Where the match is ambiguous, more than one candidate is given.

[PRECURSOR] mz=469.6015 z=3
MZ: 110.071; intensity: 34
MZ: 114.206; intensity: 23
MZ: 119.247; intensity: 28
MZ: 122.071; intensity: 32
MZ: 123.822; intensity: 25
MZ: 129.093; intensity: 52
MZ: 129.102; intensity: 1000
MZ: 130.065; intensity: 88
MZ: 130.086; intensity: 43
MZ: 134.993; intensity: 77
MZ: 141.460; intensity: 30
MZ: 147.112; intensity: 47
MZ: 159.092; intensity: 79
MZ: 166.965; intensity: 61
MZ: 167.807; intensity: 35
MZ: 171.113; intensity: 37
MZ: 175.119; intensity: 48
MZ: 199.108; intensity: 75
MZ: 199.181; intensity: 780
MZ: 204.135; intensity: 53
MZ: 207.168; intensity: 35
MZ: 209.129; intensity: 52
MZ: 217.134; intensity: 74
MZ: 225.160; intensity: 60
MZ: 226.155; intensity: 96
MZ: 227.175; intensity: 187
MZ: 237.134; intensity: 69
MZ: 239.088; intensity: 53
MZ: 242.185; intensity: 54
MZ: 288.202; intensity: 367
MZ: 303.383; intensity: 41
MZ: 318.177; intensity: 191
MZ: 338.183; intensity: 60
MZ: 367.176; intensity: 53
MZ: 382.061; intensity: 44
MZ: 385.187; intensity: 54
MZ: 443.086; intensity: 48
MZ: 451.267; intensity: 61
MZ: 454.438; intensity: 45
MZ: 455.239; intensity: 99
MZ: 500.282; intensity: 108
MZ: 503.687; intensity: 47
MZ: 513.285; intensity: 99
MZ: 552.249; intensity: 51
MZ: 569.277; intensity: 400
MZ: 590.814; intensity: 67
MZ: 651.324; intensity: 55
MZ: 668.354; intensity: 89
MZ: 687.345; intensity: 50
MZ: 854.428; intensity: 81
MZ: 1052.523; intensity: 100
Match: LLKPTWVNHNGK (confidence 0.99)
Chemical formula: C65H103N19O16; Calculated monoisotopic mass: 1405.7830 Da; Mass error: -0.2 ppm; Matched intensity: 69%; Protein match: Protein HIRA (HIRA, P54198); Measured neutral mass: 1405.783 Da; Residues the ladder does not order: P4-T5
Peak assignments: 110.071 (imm H) | 129.102 (y1-H2O) | 130.086 (y1-NH3) | 147.112 (y1) | 159.092 (imm W) | 171.113 (int(PT-CO)) | 199.108 (int(PT)) | 199.181 (a2) | 204.135 (y2) | 226.155 (int(KP)) | 227.175 (b2) | 242.185 (int(LK)) | 318.177 (y3) | 367.176 (int(PTW-H2O)) | 385.187 (int(PTW)) | 455.239 (y4) | 513.285 (int(KPTW)) | 552.249 (y5-NH3) | 569.277 (y5) | 590.814 (y10^2+) | 651.324 (y6-NH3) | 668.354 (y6) | 854.428 (y7) | 1052.523 (y9)

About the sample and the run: Organism(s): Homo sapiens. The protease used was trypsin. Tandem mass spectra were obtained by HCD.